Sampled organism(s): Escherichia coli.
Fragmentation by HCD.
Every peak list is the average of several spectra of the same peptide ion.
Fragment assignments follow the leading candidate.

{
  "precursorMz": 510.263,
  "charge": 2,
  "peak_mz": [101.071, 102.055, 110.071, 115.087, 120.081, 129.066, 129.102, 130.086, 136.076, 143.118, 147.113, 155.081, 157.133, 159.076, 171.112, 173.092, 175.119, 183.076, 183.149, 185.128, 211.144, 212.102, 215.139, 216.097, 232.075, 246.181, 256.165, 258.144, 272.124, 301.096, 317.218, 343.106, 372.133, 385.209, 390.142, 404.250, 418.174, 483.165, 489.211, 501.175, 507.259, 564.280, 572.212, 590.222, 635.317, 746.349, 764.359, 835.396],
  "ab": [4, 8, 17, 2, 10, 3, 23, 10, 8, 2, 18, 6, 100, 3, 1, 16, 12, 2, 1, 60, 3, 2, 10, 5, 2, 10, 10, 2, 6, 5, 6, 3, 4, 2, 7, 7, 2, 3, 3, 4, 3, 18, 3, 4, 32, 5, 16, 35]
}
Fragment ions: 157.133: a2, 185.128: b2, 835.396: y9, 635.317: y7, 129.102: y1-18, 147.113: y1, 564.280: y6, 764.359: y8, 130.086: y1-17, 256.165: b3, 246.181: y2, 102.055: Imm-E, 404.250: y4, 272.124: AEA internal, 317.218: y3, 746.349: y8-18, 101.071: AG-28 internal, 507.259: y5, 159.076: SA internal, 129.066: AG internal, 385.209: b4, 232.075: AGC internal, 143.118: AV-28 internal, 258.144: SAV internal, 171.112: AV internal
Ranking:
  ALAEAGCSAVK, confident
Monoisotopic mass: 1018.5117 Da
Explained intensity: 75%
Bonds covered: 9 of 10